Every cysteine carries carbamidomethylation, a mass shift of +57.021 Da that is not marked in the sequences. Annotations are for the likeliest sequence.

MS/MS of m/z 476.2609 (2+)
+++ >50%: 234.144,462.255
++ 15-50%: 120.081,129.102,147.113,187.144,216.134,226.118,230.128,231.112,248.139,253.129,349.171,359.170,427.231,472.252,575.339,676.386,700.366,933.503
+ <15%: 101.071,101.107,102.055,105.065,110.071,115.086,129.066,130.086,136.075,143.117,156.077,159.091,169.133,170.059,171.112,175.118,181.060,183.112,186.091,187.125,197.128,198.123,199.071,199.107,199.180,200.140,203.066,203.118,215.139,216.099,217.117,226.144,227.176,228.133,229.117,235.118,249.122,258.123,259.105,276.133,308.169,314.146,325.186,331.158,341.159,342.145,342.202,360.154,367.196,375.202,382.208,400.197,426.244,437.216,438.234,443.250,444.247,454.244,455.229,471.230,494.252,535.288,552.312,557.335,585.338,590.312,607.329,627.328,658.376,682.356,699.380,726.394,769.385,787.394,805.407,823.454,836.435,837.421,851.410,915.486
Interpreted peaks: 234.14 y2+ | 462.26 y4+ | 676.39 y6+ | 349.17 y3+ | 231.11 internal-FT-H2O | 700.37 b6-H2O+ | 129.10 y1-H2O+ | 575.34 y5+ | 187.14 internal-TI-CO | 147.11 y1+ | 248.14 a2+ | 120.08 Imm-F | 472.25 b4-H2O+ | 216.13 y2-H2O+ | 359.17 b3-H2O+ | 360.15 b3-NH3+ | 444.25 y4-H2O+ | 258.12 b2-H2O+ | 215.14 internal-TI | 585.34 b5-H2O+ | 101.07 a1+ | 130.09 y1-NH3+ | 331.16 y3-H2O+ | 823.45 y7+ | 259.11 b2-NH3+ | 276.13 b2+ | 229.12 internal-LD | 658.38 y6-H2O+ | 805.41 b7+ | 787.39 b7-H2O+ | 443.25 internal-TILD | 342.20 internal-ILD | 217.12 y2-NH3+ | 101.11 Imm-K | 199.18 internal-IL-CO | 227.18 internal-IL | 249.12 internal-FT | 203.07 internal-DS | 197.13 internal-TI-H2O
Top hit: QFTILDSK, 99%
Modifications: none
Monoisotopic mass: 950.5073 Da
Intensity explained: 65%
Cleavages seen: 7 of 7
Observed mass: 950.507 Da

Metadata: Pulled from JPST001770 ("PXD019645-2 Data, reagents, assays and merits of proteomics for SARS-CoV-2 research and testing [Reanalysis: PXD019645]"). Cleavage enzyme: trypsin. MS used: Orbitrap Fusion Lumos.